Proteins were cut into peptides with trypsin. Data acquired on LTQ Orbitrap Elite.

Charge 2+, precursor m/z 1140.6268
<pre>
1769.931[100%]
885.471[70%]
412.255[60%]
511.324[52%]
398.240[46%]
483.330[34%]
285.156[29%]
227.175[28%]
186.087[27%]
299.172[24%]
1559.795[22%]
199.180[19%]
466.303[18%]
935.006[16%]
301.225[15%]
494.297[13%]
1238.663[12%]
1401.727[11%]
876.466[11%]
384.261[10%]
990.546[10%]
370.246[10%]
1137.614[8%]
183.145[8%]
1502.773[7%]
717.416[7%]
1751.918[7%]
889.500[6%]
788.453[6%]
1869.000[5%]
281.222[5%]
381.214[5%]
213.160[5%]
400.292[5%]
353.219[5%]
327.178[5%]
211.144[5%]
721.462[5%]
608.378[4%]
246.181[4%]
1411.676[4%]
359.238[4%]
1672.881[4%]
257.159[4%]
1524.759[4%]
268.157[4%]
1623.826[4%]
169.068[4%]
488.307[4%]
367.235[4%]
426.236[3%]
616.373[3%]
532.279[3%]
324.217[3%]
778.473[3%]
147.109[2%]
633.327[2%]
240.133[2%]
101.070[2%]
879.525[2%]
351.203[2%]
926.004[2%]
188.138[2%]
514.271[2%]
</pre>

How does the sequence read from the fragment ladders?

At charge 2+, a precursor m/z of 1140.6268 gives a neutral mass of 2279.239 Da.

y series, C-terminal end first, starting from the mass of water plus a proton (19.018):
y2 246.181: +227.163 = a gap consistent with K + V
y4 488.307: +242.126 = a gap consistent with E + L/I, or K + N
y5 616.373: +128.066 = Q
y6 717.416: +101.043 = T
y7 788.453: +71.037 = A
y8 889.500: +101.047 = T
y9 990.546: +101.046 = T
y10 1137.614: +147.068 = F
y11 1238.663: +101.049 = T
y12 1401.727: +163.064 = Y
y13 1502.773: +101.046 = T
y14 1559.795: +57.022 = G
y15 1672.881: +113.086 = L/I
y16 1769.931: +97.050 = P
y17 1869.000: +99.069 = V
What is left from the last y ion to MH+: 411.25 = an unassigned stretch

We read the b series from the N-terminus, starting from a proton (1.007):
b2 227.175: +226.168 = a gap consistent with L/I + L/I
b4 412.255: +185.080 = a gap consistent with A + N, or G + Q
b5 511.324: +99.069 = V
b6 608.378: +97.054 = P
b7 721.462: +113.084 = L/I
b9 879.525: +158.063 = a gap consistent with A + S, or G + T

That gives <226.168><185.080>VPLGTYTFTTATQ<242.126><227.163>; these steps do not settle the rest. Read L as L or I.

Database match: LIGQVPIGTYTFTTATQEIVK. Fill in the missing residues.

226.168 Da is LI, whose residues add up to 226.168.
185.080 Da is GQ, whose residues add up to 185.080.
242.126 Da is EI, whose residues add up to 242.127.
227.163 Da is VK, whose residues add up to 227.163.
Its calculated mass is 2279.241 Da, and the precursor gives 2279.239.

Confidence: 99%
What each peak is:
* 246.181 = y2
* 488.307 = y4
* 616.373 = y5
* 717.416 = y6
* 788.453 = y7
* 889.500 = y8
* 990.546 = y9
* 1137.614 = y10
* 1238.663 = y11
* 1401.727 = y12
* 1502.773 = y13
* 1559.795 = y14
* 1672.881 = y15
* 1769.931 = y16
* 885.471 = y16++
* 1869.000 = y17
* 935.006 = y17++
* 227.175 = b2
* 412.255 = b4
* 511.324 = b5
* 608.378 = b6
* 721.462 = b7
* 879.525 = b9
* 1751.918 = y16-H2O
* 876.466 = y16-H2O++
* 926.004 = y17-H2O++
* 494.297 = b5-NH3
* 199.180 = a2
* 384.261 = a4
* 483.330 = a5
* 186.087 = internal GQ
* 211.144 = internal PI
* 213.160 = internal IV
* 285.156 = internal GQV
* 299.172 = internal IGQ
* 367.235 = internal VPIG
* 398.240 = internal IGQV
* 532.279 = internal PIGTY
* 633.327 = internal PIGTYT
* 101.070 = Q immonium